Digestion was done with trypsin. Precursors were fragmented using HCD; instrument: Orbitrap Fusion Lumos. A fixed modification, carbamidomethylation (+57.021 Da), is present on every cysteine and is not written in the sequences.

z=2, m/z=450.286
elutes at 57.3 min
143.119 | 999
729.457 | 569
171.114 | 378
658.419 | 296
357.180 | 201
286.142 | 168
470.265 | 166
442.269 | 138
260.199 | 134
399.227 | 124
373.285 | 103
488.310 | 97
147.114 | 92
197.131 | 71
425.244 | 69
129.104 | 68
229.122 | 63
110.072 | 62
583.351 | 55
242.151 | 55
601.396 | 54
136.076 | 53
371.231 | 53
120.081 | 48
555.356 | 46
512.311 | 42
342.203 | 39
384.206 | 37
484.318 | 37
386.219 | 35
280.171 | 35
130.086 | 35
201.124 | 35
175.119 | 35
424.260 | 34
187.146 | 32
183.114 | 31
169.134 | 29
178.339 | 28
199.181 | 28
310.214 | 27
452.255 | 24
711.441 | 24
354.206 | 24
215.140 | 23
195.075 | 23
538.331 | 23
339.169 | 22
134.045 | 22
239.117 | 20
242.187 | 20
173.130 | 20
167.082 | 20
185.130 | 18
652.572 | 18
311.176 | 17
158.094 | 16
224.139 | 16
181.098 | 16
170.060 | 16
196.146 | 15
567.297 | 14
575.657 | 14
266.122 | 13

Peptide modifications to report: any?
No, none to report.

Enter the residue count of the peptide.
9 residues long.

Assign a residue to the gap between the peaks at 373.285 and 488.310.
gap=115.025; residue=aspartate (D); residue mass=115.027

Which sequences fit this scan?
GLAGLDLLK [0.99]

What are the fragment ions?
y1-18 (129.104), y1-17 (130.086), a2 (143.119), y1 (147.114), b2 (171.114), LA internal (185.130), LD-28 internal (201.124), b3-18 (224.139), LD internal (229.122), b3 (242.151), y2-18 (242.187), y2 (260.199), GLD internal (286.142), LDL internal (342.203), AGLD internal (357.180), y3 (373.285), GLDL internal (399.227), y4 (488.310), y5 (601.396), y6 (658.419), y7-18 (711.441), y7 (729.457)

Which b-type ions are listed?
b2 and b3.